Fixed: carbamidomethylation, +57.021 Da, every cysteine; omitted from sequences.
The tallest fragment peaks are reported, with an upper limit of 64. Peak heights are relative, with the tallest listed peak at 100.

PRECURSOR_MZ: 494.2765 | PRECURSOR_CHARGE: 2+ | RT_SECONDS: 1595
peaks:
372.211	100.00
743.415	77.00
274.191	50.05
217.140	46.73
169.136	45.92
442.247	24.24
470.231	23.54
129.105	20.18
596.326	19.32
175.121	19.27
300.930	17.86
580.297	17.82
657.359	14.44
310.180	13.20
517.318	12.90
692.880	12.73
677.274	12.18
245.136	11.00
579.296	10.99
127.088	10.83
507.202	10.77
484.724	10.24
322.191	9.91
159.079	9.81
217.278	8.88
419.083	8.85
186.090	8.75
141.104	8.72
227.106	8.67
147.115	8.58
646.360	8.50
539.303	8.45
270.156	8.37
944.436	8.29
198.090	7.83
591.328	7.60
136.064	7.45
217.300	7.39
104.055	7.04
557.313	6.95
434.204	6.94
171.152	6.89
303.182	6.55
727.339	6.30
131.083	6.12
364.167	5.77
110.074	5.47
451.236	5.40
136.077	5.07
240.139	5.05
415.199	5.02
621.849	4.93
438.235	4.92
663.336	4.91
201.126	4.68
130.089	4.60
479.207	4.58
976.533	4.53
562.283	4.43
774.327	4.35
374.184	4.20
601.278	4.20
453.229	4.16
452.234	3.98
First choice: LMPEKDVR (highly likely)
Modified residues: none; Chemical formula: C42H74N12O13S; Calculated mass: 986.5219 Da; Mass error: +16.7 ppm; Matched intensity: 42%; Bonds covered: 5 of 7; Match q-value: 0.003; Protein: Cof-type HAD-IIB family hydrolase (BTBSAS_170012, A0A1D2KM66); Protein positions: 81-88; Observed mass: 986.538 Da
Peaks accounted for:
mz,ion
372.211,y6^2
743.415,y6
274.191,y2
217.140,a2
470.231,internal PEKD
175.121,y1
517.318,y4
245.136,b2
646.360,y5
104.055,immonium M
453.229,b4-18

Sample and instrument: Sample details: material: bacterial cells; medium: meat simulation medium; time: exponential growth phase. Protease used: trypsin. The instrument was Q Exactive HF-X, and the fragmentation method was HCD.